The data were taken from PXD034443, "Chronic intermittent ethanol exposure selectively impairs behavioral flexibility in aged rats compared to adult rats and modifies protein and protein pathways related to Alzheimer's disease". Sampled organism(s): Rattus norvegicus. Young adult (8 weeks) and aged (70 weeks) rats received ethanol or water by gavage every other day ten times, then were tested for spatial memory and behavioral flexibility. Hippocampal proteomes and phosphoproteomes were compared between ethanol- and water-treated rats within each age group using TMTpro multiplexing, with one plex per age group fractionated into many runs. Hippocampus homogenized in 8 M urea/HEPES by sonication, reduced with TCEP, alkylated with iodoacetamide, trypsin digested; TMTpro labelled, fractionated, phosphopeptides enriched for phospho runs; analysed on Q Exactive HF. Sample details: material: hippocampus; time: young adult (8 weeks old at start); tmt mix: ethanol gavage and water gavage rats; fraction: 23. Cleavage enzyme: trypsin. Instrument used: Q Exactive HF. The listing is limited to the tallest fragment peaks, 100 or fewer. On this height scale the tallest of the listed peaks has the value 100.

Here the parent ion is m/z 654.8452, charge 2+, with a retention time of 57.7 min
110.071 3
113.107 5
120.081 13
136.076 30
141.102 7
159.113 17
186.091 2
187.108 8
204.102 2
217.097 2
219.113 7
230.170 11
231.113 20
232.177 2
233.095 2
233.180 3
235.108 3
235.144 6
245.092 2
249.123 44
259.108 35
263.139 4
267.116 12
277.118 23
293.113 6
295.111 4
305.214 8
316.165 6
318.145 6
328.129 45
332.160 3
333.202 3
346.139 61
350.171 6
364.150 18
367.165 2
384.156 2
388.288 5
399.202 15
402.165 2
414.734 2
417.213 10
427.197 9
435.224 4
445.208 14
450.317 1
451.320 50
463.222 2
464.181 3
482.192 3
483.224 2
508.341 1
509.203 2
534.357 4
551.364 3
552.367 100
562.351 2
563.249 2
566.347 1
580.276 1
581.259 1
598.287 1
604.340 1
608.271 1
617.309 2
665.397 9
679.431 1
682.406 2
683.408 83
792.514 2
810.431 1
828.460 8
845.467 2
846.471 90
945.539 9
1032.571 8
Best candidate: EFSVYMTK[TMTpro] - 99%
Modified residues: a TMTpro tag on K8
Share of listed intensity explained: 77%
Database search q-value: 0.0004
Stretches of unproven order: E1-F2
Identified fragments:
* 451.320 = y1
* 552.367 = y2
* 683.408 = y3
* 846.471 = y4
* 945.539 = y5
* 1032.571 = y6
* 277.118 = b2
* 364.150 = b3
* 463.222 = b4
* 534.357 = y2-H2O
* 665.397 = y3-H2O
* 828.460 = y4-H2O
* 414.734 = y4-H2O^2+
* 259.108 = b2-H2O
* 346.139 = b3-H2O
* 445.208 = b4-H2O
* 608.271 = b5-H2O
* 249.123 = a2
* 435.224 = a4
* 159.113 = int SV-CO
* 187.108 = int SV
* 217.097 = int FS-H2O
* 233.095 = int MT
* 235.108 = int FS
* 235.144 = int VY-CO
* 263.139 = int VY
* 267.116 = int YM-CO
* 295.111 = int YM
* 332.160 = int SVY-H2O
* 350.171 = int SVY
* 120.081 = Imm-F
* 136.076 = Imm-Y
* 305.214 = whole tag